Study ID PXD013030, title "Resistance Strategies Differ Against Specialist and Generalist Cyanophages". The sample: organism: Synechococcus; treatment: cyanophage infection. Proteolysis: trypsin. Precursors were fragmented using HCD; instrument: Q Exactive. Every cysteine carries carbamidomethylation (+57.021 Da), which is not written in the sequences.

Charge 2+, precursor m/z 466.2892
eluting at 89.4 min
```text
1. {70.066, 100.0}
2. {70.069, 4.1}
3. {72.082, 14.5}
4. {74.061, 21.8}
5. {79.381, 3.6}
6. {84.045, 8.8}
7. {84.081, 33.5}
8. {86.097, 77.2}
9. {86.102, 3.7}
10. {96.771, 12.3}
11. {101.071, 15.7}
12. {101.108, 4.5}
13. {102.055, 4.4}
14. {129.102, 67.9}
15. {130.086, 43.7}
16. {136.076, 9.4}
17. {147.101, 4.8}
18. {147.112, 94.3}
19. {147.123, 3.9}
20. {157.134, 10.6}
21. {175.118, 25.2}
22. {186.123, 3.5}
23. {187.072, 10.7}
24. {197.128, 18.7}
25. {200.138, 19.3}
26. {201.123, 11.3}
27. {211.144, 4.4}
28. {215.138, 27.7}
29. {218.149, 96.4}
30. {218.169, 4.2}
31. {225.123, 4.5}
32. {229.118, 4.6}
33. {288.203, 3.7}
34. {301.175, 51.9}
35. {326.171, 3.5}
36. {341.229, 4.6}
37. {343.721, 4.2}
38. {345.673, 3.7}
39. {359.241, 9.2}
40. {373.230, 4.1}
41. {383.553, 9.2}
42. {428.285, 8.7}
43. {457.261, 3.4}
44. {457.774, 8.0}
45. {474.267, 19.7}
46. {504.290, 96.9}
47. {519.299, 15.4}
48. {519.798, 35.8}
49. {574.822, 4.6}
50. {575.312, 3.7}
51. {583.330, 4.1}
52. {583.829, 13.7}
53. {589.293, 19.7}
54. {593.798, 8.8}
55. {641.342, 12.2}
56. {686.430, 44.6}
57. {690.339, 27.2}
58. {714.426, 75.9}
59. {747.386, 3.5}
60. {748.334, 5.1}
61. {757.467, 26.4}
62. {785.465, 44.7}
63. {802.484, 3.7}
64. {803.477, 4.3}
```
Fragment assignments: 70.066 = imm. P | 504.290 = b4+ | 218.149 = y2+ | 147.112 = y1+ | 86.097 = imm. L/I | 714.426 = b6+ | 129.102 = y1-H2O+ | 301.175 = b5++ | 785.465 = b7+ | 686.430 = a6+ | 130.086 = y1-NH3+ | 84.081 = imm. K-NH3 | 757.467 = a7+ | 200.138 = y2-H2O+ | 201.123 = y2-NH3+ | 136.076 = imm. Y | 428.285 = y4+ | 457.774 = parent-NH3++ | 341.229 = b3+ | 101.108 = imm. K | 211.144 = int(PI) | 583.330 = b5-H2O+
Sequences that fit:
- RLAYPIAK - fairly high, 90%
Monoisotopic mass: 930.5651 Da; Bonds covered: 5 of 7